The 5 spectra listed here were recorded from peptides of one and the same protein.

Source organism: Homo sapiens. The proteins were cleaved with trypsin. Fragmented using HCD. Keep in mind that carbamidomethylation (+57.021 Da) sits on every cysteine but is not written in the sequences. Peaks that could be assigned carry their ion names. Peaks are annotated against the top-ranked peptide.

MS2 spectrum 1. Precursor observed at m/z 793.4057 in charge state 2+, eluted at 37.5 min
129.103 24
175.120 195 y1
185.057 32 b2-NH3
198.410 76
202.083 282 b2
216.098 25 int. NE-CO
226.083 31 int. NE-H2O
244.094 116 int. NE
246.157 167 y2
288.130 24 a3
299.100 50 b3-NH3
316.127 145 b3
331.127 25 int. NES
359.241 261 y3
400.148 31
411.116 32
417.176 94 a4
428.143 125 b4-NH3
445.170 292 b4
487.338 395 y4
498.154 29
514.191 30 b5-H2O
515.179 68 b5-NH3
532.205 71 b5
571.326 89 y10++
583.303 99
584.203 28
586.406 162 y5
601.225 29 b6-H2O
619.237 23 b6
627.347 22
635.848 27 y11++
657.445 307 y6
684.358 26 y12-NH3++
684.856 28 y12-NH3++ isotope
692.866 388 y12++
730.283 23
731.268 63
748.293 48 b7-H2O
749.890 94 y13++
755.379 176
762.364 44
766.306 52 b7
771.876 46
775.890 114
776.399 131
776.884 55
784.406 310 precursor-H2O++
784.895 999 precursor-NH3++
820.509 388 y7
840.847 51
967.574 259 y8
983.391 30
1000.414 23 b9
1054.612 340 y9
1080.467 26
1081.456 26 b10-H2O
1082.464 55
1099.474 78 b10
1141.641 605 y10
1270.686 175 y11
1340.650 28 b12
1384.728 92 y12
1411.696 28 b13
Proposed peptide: SNNESSFYAVKLAR
Posterior probability: 99%
Could also be: none close

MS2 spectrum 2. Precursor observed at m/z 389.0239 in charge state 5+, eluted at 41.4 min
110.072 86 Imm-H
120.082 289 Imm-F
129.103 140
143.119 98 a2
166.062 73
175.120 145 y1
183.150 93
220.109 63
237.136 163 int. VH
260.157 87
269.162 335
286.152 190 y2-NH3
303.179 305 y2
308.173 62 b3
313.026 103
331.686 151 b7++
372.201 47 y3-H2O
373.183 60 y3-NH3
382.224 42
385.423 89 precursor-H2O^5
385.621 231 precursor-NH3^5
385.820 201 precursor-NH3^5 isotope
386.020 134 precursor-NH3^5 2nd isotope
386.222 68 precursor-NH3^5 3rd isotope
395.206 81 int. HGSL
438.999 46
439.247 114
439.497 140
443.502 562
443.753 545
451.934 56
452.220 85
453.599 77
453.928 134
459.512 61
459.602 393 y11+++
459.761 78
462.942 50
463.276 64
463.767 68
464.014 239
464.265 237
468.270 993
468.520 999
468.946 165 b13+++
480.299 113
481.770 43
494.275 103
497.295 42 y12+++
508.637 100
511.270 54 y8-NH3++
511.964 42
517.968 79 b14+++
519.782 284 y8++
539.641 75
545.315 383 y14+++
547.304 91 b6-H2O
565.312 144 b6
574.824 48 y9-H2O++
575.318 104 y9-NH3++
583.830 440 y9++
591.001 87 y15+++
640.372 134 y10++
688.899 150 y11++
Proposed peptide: AVHGSLPIKMRITFSQR
Posterior probability: 99%
Could also be: none close

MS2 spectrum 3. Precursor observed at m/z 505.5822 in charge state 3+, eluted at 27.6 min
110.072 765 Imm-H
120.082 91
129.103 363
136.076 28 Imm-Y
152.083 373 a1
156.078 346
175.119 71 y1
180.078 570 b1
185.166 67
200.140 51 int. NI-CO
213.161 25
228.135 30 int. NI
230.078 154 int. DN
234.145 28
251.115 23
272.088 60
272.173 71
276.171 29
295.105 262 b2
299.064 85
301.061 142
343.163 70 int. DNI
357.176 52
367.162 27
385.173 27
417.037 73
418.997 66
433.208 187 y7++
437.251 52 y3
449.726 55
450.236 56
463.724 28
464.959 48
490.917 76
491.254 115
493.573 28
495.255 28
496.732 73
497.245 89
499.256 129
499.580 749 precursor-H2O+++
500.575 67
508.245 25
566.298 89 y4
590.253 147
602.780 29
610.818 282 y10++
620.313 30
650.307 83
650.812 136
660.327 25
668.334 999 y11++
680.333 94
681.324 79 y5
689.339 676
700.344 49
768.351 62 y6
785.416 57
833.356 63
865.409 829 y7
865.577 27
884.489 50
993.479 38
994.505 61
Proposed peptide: [Acetyl]-HDNIKPSDEVYR
Posterior probability: 99%
Could also be: none close

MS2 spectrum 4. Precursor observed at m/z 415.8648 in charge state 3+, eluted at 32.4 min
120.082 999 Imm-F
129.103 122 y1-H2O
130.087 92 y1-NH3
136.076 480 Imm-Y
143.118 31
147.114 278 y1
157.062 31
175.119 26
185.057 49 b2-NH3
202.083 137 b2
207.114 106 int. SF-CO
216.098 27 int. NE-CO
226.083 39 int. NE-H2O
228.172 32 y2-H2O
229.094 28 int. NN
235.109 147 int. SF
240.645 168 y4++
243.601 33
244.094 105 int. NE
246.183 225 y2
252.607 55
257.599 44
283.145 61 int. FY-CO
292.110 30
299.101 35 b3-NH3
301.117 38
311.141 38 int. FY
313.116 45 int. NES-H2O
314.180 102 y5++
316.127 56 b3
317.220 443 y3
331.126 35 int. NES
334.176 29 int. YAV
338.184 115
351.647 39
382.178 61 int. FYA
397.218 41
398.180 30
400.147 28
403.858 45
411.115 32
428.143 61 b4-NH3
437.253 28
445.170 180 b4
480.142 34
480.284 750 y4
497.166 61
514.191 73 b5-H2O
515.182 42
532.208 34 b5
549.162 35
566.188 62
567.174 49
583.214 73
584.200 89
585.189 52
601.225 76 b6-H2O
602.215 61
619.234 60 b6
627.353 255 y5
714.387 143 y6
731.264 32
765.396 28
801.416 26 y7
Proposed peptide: SNNESSFYAVK
Posterior probability: 99%
Could also be: none close

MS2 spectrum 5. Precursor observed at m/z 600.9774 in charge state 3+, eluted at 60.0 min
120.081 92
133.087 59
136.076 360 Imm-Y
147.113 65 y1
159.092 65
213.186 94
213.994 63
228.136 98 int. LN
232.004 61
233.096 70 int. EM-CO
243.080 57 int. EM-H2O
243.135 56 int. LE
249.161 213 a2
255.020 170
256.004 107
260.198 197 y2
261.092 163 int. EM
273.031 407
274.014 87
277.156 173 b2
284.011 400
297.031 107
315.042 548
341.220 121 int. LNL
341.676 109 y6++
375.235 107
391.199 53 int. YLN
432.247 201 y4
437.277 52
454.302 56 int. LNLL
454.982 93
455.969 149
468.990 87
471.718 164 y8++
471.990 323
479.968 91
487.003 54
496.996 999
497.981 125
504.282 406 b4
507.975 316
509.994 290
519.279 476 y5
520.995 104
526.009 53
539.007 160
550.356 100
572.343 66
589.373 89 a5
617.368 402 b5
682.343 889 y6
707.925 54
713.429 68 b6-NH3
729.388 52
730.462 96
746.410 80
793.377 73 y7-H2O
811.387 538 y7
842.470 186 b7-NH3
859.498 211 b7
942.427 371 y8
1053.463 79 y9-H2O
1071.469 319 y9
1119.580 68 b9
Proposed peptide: LYLNLLEMEYSGDLK
Posterior probability: 99%
Could also be: none close

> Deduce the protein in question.
Pre-mRNA-processing factor 39 (PRPF39, Q86UA1).

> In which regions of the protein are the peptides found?
HDNIKPSDEVYR (142-153), SNNESSFYAVK (487-497), SNNESSFYAVKLAR (487-500), LYLNLLEMEYSGDLK (529-543), AVHGSLPIKMRITFSQR (556-572).

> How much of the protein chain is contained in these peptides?
9% coverage, from 58 of 669 residues.